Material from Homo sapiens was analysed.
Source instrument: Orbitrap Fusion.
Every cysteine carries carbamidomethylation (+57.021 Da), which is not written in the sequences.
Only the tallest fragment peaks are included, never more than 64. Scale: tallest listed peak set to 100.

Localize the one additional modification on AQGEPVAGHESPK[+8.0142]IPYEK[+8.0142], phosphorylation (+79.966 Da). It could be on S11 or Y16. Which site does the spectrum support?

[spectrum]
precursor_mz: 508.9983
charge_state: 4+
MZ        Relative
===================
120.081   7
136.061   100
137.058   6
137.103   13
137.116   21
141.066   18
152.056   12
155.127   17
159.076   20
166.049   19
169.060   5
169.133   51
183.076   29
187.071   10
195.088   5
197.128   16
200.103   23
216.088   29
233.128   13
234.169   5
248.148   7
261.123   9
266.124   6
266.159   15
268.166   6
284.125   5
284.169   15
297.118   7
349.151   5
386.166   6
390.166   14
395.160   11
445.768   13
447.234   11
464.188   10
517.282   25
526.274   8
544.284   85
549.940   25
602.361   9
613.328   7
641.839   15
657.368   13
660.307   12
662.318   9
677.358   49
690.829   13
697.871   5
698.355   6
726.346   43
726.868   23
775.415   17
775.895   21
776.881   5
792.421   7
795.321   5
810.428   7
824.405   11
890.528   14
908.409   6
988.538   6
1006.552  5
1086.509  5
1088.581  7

Judged by y4 at 544.284, y5 at 657.368 and y7 at 890.528, the fit is to S11 and not to Y16. Answer: S11 (AQGEPVAGHES[+79.9663]PK[+8.0142]IPYEK[+8.0142]).

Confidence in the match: 99%
Marked peaks: [(155.127, "y1"), (284.169, "y2"), (447.234, "y3"), (544.284, "y4"), (657.368, "y5"), (890.528, "y7"), (445.768, "y7++"), (662.318, "y10++"), (690.829, "y11++"), (726.346, "y12++"), (824.405, "y14++"), (549.940, "y14+++"), (200.103, "b2"), (386.166, "b4"), (137.116, "y1-H2O"), (266.159, "y2-H2O"), (526.274, "y4-H2O"), (613.328, "y10-H3PO4++"), (641.839, "y11-H3PO4++"), (677.358, "y12-H3PO4++"), (775.415, "y14-H3PO4++"), (183.076, "b2-NH3"), (159.076, "internal-GE-CO"), (169.060, "internal-GE-H2O"), (169.133, "internal-PV-CO"), (187.071, "internal-GE"), (195.088, "internal-GH"), (197.128, "internal-PV"), (233.128, "internal-PY-CO"), (234.169, "internal-PK[+8.0142]"), (261.123, "internal-PY"), (266.124, "internal-AGH"), (268.166, "internal-PVA"), (284.125, "internal-GEP"), (390.166, "internal-PYE"), (395.160, "internal-AGHE")]